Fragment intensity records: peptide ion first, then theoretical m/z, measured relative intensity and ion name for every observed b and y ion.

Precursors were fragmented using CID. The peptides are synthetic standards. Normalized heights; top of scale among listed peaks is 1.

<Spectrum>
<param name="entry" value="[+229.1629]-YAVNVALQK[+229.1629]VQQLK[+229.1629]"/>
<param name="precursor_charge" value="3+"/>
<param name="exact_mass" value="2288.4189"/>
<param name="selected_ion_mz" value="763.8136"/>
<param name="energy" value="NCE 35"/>
<mz>376.276 393.234 464.271 489.360 563.339 601.405 617.418 665.435 677.382 721.977 723.448 745.477 757.495 772.982 776.450 807.029 837.011 844.545 847.488 864.051 901.040 913.585 949.104 957.582 960.572 1088.630 1201.803 1329.862 1442.946 1445.888 1513.983 1544.956 1673.015</mz>
<intensity>0.35 0.25 0.32 0.23 0.23 0.21 0.24 0.25 0.37 0.28 1.00 0.42 0.09 0.27 0.28 0.10 0.52 0.41 0.31 0.48 0.58 0.40 0.71 0.22 0.19 0.11 0.09 0.04 0.03 0.01 0.03 0.02 0.02</intensity>
<label>"y1" "b1" "b2" "y2" "b3" "y6++" "y3" "y7++" "b4" "y8++" "b9++" "y4" "y9++" "b10++" "b5" "y10++" "b11++" "y5" "b6" "y11++" "b12++" "y12++" "y13++" "b13++" "b7" "b8" "y6" "y7" "y8" "b9" "y9" "b10" "b11"</label>
</Spectrum>

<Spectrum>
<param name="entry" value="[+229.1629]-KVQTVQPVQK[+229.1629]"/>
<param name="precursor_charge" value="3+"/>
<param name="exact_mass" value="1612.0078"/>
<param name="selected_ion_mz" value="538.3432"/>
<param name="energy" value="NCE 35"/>
<mz>229.170 252.671 293.200 302.205 343.724 350.731 376.276 393.258 414.761 457.334 464.295 504.334 505.813 514.819 555.348 585.392 603.403 619.377 628.382 686.440 700.456 785.508 828.514 913.567</mz>
<intensity>0.01 0.01 0.02 0.02 0.10 0.93 0.22 0.64 0.39 0.70 0.05 0.26 0.27 0.09 0.23 0.07 0.05 0.18 0.02 0.08 1.00 0.20 0.24 0.32</intensity>
<label>"b2++" "y2++" "b3++" "y3++" "b4++" "y4++" "y1" "b5++" "y5++" "b2" "y6++" "y2" "b7++" "y7++" "b8++" "b3" "y3" "b9++" "y9++" "b4" "y4" "b5" "y5" "b6"</label>
</Spectrum>

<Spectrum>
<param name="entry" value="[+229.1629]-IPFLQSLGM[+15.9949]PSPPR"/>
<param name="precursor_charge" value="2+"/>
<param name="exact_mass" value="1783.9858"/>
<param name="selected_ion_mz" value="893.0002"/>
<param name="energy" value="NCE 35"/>
<mz>343.254 553.309 700.460 721.877 757.366 828.518 870.450 957.482 1085.656 1442.746</mz>
<intensity>0.64 0.18 0.09 0.18 0.09 0.09 0.09 0.09 0.09 1.00</intensity>
<label>"b1" "y5" "b4" "y13++" "y7" "b5" "y8" "y9" "b8" "y13"</label>
</Spectrum>

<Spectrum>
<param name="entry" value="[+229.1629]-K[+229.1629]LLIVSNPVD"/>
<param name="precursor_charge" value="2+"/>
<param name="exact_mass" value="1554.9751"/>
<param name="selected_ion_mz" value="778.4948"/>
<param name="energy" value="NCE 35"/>
<mz>330.166 444.209 513.378 531.241 556.894 587.428 613.915 630.309 662.442 700.512 711.976 743.393 813.596 926.680 1025.749 1112.781 1226.824</mz>
<intensity>0.13 0.03 0.19 0.01 0.16 0.06 1.00 0.03 0.29 0.05 0.70 0.04 0.07 0.13 0.18 0.07 0.28</intensity>
<label>"y3" "y4" "b5++" "y5" "b6++" "b1" "b7++" "y6" "b8++" "b2" "b9++" "y7" "b3" "b4" "b5" "b6" "b7"</label>
</Spectrum>

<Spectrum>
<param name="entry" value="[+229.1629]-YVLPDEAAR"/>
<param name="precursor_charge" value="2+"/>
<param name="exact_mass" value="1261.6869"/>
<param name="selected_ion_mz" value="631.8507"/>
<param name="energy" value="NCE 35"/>
<mz>317.193 393.234 446.236 492.302 561.263 605.386 658.315 771.400 817.466 870.468 946.508 1017.545 1088.583</mz>
<intensity>0.19 0.26 1.00 0.34 0.02 0.59 0.25 0.22 0.98 0.31 0.24 0.12 0.13</intensity>
<label>"y3" "b1" "y4" "b2" "y5" "b3" "y6" "y7" "b5" "y8" "b6" "b7" "b8"</label>
</Spectrum>

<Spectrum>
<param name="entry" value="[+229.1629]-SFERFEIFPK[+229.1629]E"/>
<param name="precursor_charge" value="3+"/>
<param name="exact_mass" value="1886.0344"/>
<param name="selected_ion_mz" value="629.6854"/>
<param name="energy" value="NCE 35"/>
<mz>301.689 317.202 375.211 431.765 448.745 464.271 496.287 505.318 513.266 569.821 593.313 602.371 643.343 647.871 691.869 712.393 749.414 785.927 862.524 870.498 991.566 1025.525 1138.609 1285.678</mz>
<intensity>0.08 0.05 0.30 0.02 0.09 0.08 0.02 0.13 0.55 0.18 0.29 1.00 0.27 0.20 0.03 0.02 0.42 0.12 0.23 0.02 0.04 0.05 0.14 0.13</intensity>
<label>"y3++" "b1" "b4++" "y5++" "b5++" "b2" "y6++" "y2" "b6++" "y7++" "b3" "y3" "b8++" "y8++" "b9++" "y9++" "b4" "y10++" "y5" "b10++" "y6" "b6" "b7" "b8"</label>
</Spectrum>

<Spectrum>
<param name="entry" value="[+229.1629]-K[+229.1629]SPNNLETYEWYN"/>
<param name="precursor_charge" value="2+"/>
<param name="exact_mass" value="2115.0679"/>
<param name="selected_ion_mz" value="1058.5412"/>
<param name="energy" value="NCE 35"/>
<mz>556.845 587.428 621.366 671.890 674.460 753.422 817.943 885.556 910.983 992.514 999.599 1112.683 1241.725 1342.773 1442.622 1505.836 1634.879</mz>
<intensity>0.04 0.05 0.13 0.13 0.04 0.12 1.00 0.03 0.58 0.47 0.03 0.06 0.09 0.05 0.01 0.03 0.04</intensity>
<label>"b6++" "b1" "b7++" "b8++" "b2" "b9++" "b10++" "b4" "b11++" "b12++" "b5" "b6" "b7" "b8" "y11" "b9" "b10"</label>
</Spectrum>